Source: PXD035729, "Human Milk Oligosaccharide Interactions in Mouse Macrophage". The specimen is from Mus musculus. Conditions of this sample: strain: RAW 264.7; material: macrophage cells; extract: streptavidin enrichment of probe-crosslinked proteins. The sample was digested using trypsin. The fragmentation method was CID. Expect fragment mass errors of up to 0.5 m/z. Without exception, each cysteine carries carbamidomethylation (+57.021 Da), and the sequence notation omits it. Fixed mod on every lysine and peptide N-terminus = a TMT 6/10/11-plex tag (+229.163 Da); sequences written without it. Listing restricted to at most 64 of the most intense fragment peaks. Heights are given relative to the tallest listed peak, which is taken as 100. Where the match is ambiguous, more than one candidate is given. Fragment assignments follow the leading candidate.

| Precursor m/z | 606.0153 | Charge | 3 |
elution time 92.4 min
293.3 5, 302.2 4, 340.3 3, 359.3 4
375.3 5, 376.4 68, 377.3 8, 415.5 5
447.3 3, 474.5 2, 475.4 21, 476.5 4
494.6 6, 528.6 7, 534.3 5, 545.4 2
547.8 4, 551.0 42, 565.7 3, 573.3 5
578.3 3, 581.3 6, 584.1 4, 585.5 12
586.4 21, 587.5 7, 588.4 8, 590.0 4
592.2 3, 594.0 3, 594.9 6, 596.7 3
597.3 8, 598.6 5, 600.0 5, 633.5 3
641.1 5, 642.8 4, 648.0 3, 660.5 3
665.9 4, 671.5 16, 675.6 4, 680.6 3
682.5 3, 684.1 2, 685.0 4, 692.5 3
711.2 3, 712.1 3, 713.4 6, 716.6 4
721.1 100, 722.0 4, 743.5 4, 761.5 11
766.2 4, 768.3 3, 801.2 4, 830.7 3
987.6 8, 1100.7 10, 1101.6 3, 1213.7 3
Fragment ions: 376.4 [y1]; 475.4 [y2]; 716.6 [y4]; 545.4 [b3]; 761.5 [b5]; 987.6 [b7]; 1100.7 [b8]; 551.0 [b8++]; 1213.7 [b9]; 721.1 [b11++]; 585.5 [y3-H2O]; 586.4 [y3-NH3]; 377.3 [y1 iso1]; 476.5 [y2 iso1]; 587.5 [y3-NH3 iso1]; 1101.6 [b8 iso1]
Peptide matches:
1. MPSSEPELIQVK 99%
Modifications: only the fixed ones; Chemical formula: C75[13C]8H140N16[15N]2O24S; Precursor mass error: +1.3 ppm; Intensity explained: 61%; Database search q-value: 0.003; Taxon: Mus musculus; Neutral mass: 1815.024 Da; Order not fixed by the main ion series: M1-S3, S4-E5, P6-E7